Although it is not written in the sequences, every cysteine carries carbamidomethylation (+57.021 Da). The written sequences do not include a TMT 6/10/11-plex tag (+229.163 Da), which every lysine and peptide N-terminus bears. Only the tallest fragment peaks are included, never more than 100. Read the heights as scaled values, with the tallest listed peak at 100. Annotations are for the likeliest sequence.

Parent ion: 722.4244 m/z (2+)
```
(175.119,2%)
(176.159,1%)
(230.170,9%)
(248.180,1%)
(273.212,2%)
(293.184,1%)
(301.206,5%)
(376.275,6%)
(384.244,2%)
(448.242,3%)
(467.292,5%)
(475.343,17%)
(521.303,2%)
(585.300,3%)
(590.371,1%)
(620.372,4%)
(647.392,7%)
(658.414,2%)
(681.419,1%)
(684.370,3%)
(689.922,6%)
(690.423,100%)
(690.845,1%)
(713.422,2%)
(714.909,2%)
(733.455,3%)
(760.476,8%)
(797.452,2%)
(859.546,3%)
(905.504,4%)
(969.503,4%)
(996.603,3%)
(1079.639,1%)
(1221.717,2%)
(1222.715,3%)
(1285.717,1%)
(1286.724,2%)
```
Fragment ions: 376.275 [y1 +K], 475.343 [y2 +V], 590.371 [y3 +D], 647.392 [y4 +G], 760.476 [y5 +I], 859.546 [y6 +V], 996.603 [y7 +H], 301.206 [b1 +A], 448.242 [b2 +M[+15.9949]], 585.300 [b3 +H], 684.370 [b4 +V], 797.452 [b5 +I], 969.503 [b7 +GD], 1079.639 [y8-CH4SO], 384.244 [b2-CH4SO], 521.303 [b3-CH4SO], 620.372 [b4-CH4SO], 733.455 [b5-CH4SO], 905.504 [b7-CH4SO], 273.212 [a1], 690.423 [precursor-CH4SO 2+], 713.422 [precursor-H2O 2+], 230.170 [intact tag]
Putative peptide: AM[+15.9949]HVIGDVK
Confidence: confident, 99%
Elemental formula: C58[13C]8H112N14[15N]2O17S; Calculated monoisotopic mass: 1442.8321 Da; Intensity explained: 86%; Backbone bonds with an ion: 8 of 8; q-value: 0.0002; Observed mass: 1442.834 Da; Residues the ladder does not order: none

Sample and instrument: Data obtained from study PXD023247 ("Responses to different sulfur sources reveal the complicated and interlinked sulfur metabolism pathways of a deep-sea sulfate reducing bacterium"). Origin (species): Oceanidesulfovibrio marinus. Recorded for this sample: run type: fraction series; strain: CS1; material: cells. Enzyme used for proteolysis: trypsin. Measured on Q Exactive Plus (HCD).